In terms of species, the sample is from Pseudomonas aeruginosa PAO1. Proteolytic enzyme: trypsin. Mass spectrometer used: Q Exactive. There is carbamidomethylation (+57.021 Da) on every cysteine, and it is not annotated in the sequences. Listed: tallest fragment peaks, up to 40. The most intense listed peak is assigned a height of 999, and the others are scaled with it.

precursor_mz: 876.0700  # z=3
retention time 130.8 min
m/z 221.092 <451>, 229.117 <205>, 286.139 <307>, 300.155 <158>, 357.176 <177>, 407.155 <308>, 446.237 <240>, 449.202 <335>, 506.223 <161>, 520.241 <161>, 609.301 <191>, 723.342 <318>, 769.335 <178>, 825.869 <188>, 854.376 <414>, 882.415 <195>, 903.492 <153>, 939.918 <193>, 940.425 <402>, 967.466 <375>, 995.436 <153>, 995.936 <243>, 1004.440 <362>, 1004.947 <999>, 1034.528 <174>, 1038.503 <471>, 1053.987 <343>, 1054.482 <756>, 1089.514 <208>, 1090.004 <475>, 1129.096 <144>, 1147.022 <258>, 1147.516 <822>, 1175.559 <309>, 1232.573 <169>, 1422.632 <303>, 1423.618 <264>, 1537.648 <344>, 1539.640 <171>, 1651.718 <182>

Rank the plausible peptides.
YGIDAVEDLLDSCHALMNYGVDR, probability 99%

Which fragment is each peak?
446.24: y4, 609.30: y5, 723.34: y6, 854.38: y7, 967.47: y8, 1038.50: y9, 1175.56: y10, 1422.63: y12, 1537.65: y13, 769.34: y13(2+), 825.87: y14(2+), 882.42: y15(2+), 939.92: y16(2+), 1004.44: y17(2+), 1053.99: y18(2+), 1089.51: y19(2+), 1147.02: y20(2+), 221.09: b2, 449.20: b4, 520.24: b5, 995.44: y17-H2O(2+), 995.94: y17-NH3(2+), 229.12: int ID, 286.14: int GID, 300.16: int IDA, 357.18: int GIDA, 940.43: y16(2+)+i, 1054.48: y18(2+)+i

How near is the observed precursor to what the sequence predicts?
The m/z should be 876.0686 in theory, so the error is +1.6 ppm.

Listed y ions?
y4, y5, y6, y7, y8, y9, y10, y12, y13, y14, y15, y16, y17, y18, y19 and y20.

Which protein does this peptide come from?
SpoVR family protein (PA0586, Q9I5V1), residues 157 to 179.

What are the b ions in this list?
b2, b4 and b5.